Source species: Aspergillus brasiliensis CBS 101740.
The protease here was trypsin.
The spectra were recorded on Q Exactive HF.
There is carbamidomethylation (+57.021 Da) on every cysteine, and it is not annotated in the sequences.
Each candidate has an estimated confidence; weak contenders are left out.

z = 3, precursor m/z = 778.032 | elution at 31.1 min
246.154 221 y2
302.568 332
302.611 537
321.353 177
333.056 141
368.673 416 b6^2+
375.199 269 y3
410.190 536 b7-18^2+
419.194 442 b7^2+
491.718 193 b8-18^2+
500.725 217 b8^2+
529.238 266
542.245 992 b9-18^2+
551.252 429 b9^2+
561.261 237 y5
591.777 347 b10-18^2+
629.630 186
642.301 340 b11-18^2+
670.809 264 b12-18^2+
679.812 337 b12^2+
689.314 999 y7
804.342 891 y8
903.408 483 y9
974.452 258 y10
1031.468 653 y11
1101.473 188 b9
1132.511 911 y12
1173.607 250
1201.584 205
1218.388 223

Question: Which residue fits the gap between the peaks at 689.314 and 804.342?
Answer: With a residue mass of 115.027, aspartate (D) matches the gap of 115.028.

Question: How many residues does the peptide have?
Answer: Its length is 22 residues.

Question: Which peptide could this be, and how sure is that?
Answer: RTPDHETYTVTGAVDGAADEAR
Certainty: 0.99